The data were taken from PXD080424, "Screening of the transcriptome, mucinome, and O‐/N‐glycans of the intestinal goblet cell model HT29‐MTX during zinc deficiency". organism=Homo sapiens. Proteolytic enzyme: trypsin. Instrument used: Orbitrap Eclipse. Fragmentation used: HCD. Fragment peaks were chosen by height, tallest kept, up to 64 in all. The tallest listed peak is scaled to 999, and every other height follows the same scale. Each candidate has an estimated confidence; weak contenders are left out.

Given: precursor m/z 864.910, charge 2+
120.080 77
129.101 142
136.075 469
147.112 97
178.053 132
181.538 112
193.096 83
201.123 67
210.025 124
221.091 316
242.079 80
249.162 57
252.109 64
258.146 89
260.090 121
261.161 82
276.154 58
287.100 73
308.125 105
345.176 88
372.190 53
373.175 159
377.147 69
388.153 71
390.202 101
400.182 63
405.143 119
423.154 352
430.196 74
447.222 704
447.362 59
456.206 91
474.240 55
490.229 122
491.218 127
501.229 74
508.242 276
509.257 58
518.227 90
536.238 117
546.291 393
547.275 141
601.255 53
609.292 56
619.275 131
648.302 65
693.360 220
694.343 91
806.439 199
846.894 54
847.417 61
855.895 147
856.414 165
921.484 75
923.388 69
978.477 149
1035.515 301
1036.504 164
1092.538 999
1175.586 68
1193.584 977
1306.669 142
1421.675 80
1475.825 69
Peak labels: {"y11": 1092.538, "y12": 1193.584, "y4": 447.222, "Y immonium": 136.075, "y5": 546.291, "b4": 423.154, "b2": 221.091, "y10": 1035.515, "a5": 508.242, "y6": 693.360, "y7": 806.439, "y3-17": 373.175, "precursor-18^2": 855.895, "y1-18": 129.101, "y13": 1306.669, "b6-18": 619.275, "internal-GSD": 260.090, "b4-18": 405.143, "b5": 536.238, "b3": 308.125, "y3": 390.202, "y1": 147.112, "b5-18": 518.227, "y2-18": 258.146, "a2": 193.096, "internal-LF": 261.161, "internal-GSD-18": 242.079, "F immonium": 120.080, "y4-17": 430.196, "internal-GGGD": 287.100, "b10": 923.388, "y12-18": 1175.586, "internal-VGNE": 400.182, "y10-18^2": 509.257, "y2": 276.154, "y3-18": 372.190}
ID: YGSDLTGGGDLFVGNEK (99%)
Chemical formula: C75H113N19O28; Calculated monoisotopic mass: 1727.8002 Da; Share of listed intensity explained: 75%; Bonds covered: 13 of 16; Species: Homo sapiens; Specificity: one end was not made by the enzyme